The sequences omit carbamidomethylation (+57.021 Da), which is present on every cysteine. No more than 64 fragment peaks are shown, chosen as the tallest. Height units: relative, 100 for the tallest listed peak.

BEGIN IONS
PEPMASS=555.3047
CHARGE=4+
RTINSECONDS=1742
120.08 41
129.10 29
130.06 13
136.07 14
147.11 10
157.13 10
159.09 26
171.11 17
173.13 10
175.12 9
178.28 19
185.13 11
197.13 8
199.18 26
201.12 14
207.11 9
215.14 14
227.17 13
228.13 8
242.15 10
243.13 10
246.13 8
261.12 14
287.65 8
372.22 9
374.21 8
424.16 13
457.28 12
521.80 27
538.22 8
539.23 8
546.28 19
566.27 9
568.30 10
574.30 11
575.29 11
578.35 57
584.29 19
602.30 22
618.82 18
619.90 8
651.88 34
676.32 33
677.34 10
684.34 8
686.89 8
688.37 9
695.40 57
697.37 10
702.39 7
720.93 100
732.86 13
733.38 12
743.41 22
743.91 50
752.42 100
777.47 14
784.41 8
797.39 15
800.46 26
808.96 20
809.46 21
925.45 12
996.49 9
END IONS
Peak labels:
ion	m/z
y13²⁺	752.42
y12²⁺	695.40
y10²⁺	578.35
y13-NH3²⁺	743.91
immonium F	120.08
y11²⁺	651.88
y1-H2O	129.10
y9²⁺	521.80
y14-NH3²⁺	800.46
immonium W	159.09
b6	602.30
y13-H2O²⁺	743.41
y14²⁺+i	809.46
y14²⁺	808.96
b6-H2O	584.29
b2	171.11
LS internal	201.12
LE-CO internal	215.14
y8²⁺	457.28
a6	574.30
LS-CO internal	173.13
LE internal	243.13
b3	242.15
y1	147.11
b7-H2O	697.37
y3	372.22
y12-NH3²⁺	686.89
LN internal	228.13
Likeliest peptide: LGASSWLNSFLELSGRKPQK, 0.99
PTMs: none
Elemental formula: C100H160N28O29
Theoretical neutral mass: 2217.1906 Da
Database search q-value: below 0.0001
From protein: Hormone-sensitive lipase (Lipe, P54310)
Neutral mass: 2217.190 Da
Order not shown by the fragments: L1-G2, S4-W6, L13-K17, P18-Q19

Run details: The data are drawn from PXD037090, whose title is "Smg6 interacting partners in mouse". The sample derives from Mus musculus. Conditions of this sample: material: chromatoid body from testis; genotype: control (Smg6 floxed, Ngn3-Cre negative); extract: DDX4 immunoprecipitation (chromatoid body isolation). The proteins underwent trypsin digestion. The fragmentation method was HCD, and the measurements were made on LTQ Orbitrap Elite.